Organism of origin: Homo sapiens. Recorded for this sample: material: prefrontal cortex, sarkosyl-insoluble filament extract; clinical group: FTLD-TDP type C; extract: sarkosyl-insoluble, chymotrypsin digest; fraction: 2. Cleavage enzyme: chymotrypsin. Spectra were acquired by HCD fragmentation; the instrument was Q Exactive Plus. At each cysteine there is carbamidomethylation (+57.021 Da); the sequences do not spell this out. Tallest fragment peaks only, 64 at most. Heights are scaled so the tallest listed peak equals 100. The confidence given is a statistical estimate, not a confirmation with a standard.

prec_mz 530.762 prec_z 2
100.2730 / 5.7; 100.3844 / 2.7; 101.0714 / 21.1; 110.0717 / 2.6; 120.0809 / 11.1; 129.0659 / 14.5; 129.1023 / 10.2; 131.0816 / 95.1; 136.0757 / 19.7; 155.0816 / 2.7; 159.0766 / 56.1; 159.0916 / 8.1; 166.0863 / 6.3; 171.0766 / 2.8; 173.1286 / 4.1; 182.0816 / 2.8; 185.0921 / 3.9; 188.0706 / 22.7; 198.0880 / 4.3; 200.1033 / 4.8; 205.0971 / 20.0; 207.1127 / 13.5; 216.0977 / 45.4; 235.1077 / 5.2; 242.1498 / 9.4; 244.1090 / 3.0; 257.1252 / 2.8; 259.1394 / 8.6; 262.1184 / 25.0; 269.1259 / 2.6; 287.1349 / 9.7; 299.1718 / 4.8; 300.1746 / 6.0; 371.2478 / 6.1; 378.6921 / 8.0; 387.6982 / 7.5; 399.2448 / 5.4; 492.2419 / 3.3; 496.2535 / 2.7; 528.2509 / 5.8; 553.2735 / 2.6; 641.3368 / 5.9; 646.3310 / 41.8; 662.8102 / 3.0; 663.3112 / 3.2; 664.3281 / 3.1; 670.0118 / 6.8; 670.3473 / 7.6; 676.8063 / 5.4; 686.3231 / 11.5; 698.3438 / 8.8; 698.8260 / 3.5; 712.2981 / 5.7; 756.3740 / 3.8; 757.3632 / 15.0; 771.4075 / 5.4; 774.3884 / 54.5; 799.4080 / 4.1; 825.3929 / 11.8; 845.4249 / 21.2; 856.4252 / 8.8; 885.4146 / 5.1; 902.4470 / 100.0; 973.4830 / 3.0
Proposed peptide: SAGAQDRIGW (confidence 99%)
Mods: none
Molecular formula: C45H69N15O15
Theoretical neutral mass: 1059.5098 Da
Matched intensity: 73%
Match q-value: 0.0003
Specificity: one end was not made by the enzyme
Assigned peaks: 902.45: y8, 131.08: a2, 159.08: b2, 774.39: y6, 216.10: b3, 646.33: y5, 262.12: y2, 845.42: y7, 101.07: imm. Q, 205.10: y1, 757.36: y6-17, 129.07: AG internal, 686.32: b7, 287.13: b4, 856.43: b9, 259.14: a4, 159.09: imm. W, 378.69: y6-18^2, 387.70: y6^2, 771.41: a8, 885.41: y8-17, 200.10: AQ internal, 198.09: b3-18, 799.41: b8, 756.37: y6-18, 244.11: y2-18, 973.48: y9, 257.13: GAQ internal, 269.13: b4-18